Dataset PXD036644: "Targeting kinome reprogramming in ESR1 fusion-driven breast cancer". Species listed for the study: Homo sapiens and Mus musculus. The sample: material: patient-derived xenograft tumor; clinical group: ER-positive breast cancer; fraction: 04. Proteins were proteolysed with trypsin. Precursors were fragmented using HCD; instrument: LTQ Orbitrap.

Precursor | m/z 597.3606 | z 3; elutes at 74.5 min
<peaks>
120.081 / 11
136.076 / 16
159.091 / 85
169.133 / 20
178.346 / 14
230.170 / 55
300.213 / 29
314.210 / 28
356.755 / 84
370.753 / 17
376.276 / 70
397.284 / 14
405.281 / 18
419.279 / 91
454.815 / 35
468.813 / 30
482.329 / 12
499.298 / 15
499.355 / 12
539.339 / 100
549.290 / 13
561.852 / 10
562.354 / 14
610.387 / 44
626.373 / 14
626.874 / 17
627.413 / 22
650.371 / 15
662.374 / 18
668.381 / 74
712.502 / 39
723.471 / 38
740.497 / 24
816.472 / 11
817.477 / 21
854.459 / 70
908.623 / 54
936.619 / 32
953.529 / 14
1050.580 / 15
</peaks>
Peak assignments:
ion	m/z
y1 +K[TMT6plex]	376.28
y2 +Y	539.34
y3 +E	668.38
y4 +W	854.46
y5 +V	953.53
y6 +P	1050.58
b2 +[TMT6plex]-RL	499.36
b3 +Q	627.41
b3^2	314.21
b4 +L	740.50
b4^2	370.75
b5^2 +P	419.28
b6 +V	936.62
b6^2	468.81
b7^2 +W	561.85
b8^2 +E	626.37
y3-H2O	650.37
b2-NH3	482.33
b3-NH3	610.39
b4-NH3	723.47
a4	712.50
a6	908.62
Y immonium	136.08
W immonium	159.09
cleaved tag	230.17
b7^2 M+1	562.35
b8^2 M+1	626.87
Proposed sequence: [TMT6plex]-RLQLPVWEYK[TMT6plex]
Match confidence: almost certain
Chemical formula: C80[13C]8H138N18[15N]2O19 | Theoretical neutral mass: 1789.0656 Da | Share of listed intensity explained: 77% | Bonds covered: 8 of 9 | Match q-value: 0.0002 | Precursor neutral mass: 1789.060 Da | Residues whose order the peaks leave open: R1-L2
Likely co-fragmented peptide: [TMT6plex]-M[Oxidation]TALAQDFAVGLGPR, 3+, precursor 597.99. Ions: y5 499.30, b3 549.29, b4 662.37, y8 816.47